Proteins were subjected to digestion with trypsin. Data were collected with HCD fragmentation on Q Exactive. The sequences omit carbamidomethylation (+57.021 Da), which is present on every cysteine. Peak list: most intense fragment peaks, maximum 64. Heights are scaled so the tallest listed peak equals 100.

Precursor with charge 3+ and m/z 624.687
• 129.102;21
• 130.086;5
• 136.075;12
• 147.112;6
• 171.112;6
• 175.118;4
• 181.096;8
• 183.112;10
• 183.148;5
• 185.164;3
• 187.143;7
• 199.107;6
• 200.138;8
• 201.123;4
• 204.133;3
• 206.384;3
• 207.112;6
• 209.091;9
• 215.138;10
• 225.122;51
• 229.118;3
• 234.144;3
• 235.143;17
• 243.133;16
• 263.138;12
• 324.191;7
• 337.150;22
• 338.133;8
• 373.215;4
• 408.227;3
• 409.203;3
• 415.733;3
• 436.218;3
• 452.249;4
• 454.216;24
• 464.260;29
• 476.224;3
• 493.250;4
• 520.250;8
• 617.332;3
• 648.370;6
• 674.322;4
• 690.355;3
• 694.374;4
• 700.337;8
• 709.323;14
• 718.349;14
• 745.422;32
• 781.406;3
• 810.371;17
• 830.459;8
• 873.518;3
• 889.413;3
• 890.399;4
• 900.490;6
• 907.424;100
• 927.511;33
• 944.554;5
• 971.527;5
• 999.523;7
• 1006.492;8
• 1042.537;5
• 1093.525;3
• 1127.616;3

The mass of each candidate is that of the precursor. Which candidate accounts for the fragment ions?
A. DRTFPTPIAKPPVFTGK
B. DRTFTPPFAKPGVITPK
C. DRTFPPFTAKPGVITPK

Best fit: A

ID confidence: 0.90
Fragment ions:
y1-H2O 129.102
y1-NH3 130.086
y1 147.112
y2 204.133
y7++ 373.215
y4 452.249
b4 520.250
y6 648.370
a6 690.355
b6-H2O 700.337
b6 718.349
y7 745.422
y8 873.518
y9 944.554
a9 971.527
b9 999.523
b10 1127.616